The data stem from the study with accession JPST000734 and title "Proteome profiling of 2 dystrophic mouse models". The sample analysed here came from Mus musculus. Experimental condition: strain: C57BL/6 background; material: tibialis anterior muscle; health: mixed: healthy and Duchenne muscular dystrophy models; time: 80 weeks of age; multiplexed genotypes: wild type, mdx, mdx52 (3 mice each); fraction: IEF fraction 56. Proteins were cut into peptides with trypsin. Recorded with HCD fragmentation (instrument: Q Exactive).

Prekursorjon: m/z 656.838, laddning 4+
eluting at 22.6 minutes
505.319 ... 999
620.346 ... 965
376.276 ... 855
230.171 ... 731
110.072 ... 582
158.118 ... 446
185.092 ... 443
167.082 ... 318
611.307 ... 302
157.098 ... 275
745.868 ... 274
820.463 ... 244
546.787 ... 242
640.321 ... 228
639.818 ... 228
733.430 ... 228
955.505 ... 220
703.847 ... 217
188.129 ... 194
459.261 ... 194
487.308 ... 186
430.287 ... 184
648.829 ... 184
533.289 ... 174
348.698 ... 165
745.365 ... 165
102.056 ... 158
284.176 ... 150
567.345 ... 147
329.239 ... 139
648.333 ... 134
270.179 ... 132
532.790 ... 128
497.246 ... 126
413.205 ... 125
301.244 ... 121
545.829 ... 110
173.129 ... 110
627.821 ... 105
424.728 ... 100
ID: [TMT6plex]-VTHETSAHEGQTEAPSIDEK[TMT6plex]
Confidence: 99%
Close rivals: none close
PTMs: a TMT 6/10/11-plex tag on the N-terminus and a TMT 6/10/11-plex tag on K20
Molecular formula: C105[13C]8H180N28[15N]2O41
Explained intensity: 82%
Bond coverage: 15 of 19
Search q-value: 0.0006
Observed mass: 2623.323 Da
Order not fixed by the main ion series: T5-A7, T12-A14
Fragment ions:
mz,ion
102.06,E immonium
110.07,H immonium
157.10,int(PS-CO)
167.08,int(PS-H2O)
185.09,int(PS)
230.17,tag ion
284.18,b3++
301.24,a1
329.24,b1
348.70,b4++
376.28,y1
413.21,int(PSID)
430.29,b2
459.26,y6++
487.31,y2-H2O
505.32,y2
546.79,b8++
567.35,b3
611.31,b9++
620.35,y3
639.82,b10++
640.32,b10++ iso1
703.85,b11++
733.43,y4
745.37,b12-H2O++
745.87,b12-H2O++ iso1
820.46,y5
955.51,b7